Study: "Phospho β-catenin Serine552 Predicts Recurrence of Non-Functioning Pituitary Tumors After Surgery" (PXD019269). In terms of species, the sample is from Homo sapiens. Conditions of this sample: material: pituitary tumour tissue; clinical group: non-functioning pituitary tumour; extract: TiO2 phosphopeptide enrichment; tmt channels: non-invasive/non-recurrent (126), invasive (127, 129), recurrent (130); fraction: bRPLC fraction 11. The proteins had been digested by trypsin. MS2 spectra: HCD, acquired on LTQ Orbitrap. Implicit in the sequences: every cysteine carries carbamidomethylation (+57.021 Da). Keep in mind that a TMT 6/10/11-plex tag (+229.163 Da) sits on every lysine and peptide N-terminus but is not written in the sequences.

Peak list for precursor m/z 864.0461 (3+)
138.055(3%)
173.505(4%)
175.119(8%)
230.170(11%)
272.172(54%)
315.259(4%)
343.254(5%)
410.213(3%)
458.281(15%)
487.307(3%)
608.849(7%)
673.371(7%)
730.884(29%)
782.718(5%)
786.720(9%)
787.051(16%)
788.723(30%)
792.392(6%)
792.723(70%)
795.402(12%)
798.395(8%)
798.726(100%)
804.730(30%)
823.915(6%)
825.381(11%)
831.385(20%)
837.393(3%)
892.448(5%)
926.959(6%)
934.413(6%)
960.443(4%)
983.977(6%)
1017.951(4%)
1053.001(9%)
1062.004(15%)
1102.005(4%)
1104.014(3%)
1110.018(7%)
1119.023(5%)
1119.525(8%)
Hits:
1. IDASKNEEDEGHS(+79.97)NSS(+79.97)PR (confidence 0.85)
2. IDASKNEEDEGHSNS(+79.97)S(+79.97)PR (confidence 0.10)
The peaks do not settle the modification site.
Mods: phosphorylation on S13 and phosphorylation on S16; Chemical formula: C93[13C]8H164N28[15N]2O45P2; Monoisotopic mass: 2589.1151 Da; Protein: Heterogeneous nuclear ribonucleoprotein D0 (HNRNPD, Q14103); Organism: Homo sapiens; Precursor neutral mass: 2589.116 Da; Order not shown by the fragments: A3-K5, N6-E7, S13-S16
Identified fragments, taking the likeliest candidate: y1 = 175.119; intact tag = 230.170; y2 = 272.172; a1 = 315.259; b1 = 343.254; b2 = 458.281; b5++ = 487.307; b7++ = 608.849; b8++ = 673.371; b9++ = 730.884; b10++ = 795.402; b11++ = 823.915; parent-H3PO4+++ = 831.385; b12++ = 892.448; b13-H3PO4++ = 926.959; b14-H3PO4++ = 983.977